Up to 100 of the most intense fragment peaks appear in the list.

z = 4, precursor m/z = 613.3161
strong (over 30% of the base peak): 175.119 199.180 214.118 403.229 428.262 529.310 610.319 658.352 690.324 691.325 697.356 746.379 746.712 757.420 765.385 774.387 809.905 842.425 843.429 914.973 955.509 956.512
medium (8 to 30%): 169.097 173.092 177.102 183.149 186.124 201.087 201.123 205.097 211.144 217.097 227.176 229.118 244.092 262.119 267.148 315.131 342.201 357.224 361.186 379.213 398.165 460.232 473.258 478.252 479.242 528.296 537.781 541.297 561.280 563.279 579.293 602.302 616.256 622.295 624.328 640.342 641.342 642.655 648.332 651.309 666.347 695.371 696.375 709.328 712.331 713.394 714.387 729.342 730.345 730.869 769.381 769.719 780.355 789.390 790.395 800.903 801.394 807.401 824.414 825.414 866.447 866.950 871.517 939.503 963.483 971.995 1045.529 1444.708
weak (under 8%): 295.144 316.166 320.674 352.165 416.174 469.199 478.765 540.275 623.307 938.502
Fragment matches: y14²⁺ (809.905); y16²⁺ (914.973); y1 (175.119); y20³⁺ (765.385); b2 (214.118); y19³⁺ iso1 (746.712); y16³⁺ (610.319); y18³⁺ (697.356); y13²⁺ (774.387); y19³⁺ (746.379); y3 (403.229); int(GTRL) (428.262); y17²⁺ (971.995); y17³⁺ (648.332); y15²⁺ iso1 (866.950); b5 (622.295); y15²⁺ (866.447); b3 (361.186); y11²⁺ (666.347); y10²⁺ (602.302); a2 (186.124); y9²⁺ (537.781); y8²⁺ (473.258); y14-H2O²⁺ (800.903); y14-NH3²⁺ (801.394); y12²⁺ (730.869); b11²⁺ (624.328); int(LDL) (342.201); y18²⁺ (1045.529); y17-NH3²⁺ (963.483); y14³⁺ (540.275); int(GFF) (352.165)
Peptide candidates:
  (+57.02)-VGFFNPIASEKEEGTRLDLDR, 60%
  anything else, 40%

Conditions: The sample: method: data-dependent acquisition. Proteins were digested with trypsin. Frag. method: HCD.